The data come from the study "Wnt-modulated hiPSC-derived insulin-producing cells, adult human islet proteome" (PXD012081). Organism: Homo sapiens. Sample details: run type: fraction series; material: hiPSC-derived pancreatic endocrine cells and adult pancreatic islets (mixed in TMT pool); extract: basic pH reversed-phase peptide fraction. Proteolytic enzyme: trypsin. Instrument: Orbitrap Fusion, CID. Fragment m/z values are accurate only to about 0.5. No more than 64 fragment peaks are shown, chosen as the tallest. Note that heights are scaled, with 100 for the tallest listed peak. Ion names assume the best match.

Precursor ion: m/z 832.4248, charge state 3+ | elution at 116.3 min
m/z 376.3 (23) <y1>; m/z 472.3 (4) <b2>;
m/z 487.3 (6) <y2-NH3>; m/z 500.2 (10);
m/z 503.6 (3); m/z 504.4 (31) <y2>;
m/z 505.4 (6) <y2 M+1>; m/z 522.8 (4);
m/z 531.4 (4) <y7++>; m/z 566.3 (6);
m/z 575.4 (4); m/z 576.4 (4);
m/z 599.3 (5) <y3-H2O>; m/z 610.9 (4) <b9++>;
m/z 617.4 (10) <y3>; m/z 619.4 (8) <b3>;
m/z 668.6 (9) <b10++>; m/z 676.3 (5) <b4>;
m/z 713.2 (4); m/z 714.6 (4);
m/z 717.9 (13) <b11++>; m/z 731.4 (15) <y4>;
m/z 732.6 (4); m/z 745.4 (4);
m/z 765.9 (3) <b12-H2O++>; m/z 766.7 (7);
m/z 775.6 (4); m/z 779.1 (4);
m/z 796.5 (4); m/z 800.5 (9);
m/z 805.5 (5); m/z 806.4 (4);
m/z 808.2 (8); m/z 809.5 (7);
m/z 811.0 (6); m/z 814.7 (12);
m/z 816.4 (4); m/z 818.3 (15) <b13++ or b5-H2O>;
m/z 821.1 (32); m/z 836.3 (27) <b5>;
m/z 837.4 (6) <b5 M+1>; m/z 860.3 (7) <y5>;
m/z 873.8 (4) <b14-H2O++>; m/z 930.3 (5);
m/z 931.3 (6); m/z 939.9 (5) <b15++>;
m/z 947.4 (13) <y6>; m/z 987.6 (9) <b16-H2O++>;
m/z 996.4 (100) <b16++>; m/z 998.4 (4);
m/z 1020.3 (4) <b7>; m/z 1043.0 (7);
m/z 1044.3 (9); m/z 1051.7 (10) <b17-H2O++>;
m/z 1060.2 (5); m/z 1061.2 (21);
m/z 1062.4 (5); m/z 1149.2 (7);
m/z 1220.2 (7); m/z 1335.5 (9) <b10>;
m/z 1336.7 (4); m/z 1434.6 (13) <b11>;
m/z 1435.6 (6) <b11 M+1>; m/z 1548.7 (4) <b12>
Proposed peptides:
1) [TMT6plex]-ELFGC[Carbamidomethyl]PSEADVNSENLQK[TMT6plex] (99%)
Theoretical neutral mass: 2494.2415 Da
Precursor error: +4.4 ppm
Source protein: Xylosyl- and glucuronyltransferase LARGE1 (LARGE1, O95461)
Protein's organism: Homo sapiens
Precursor neutral mass: 2494.253 Da
Residues whose order the peaks leave open: E1-L2, P6-S7, E8-A9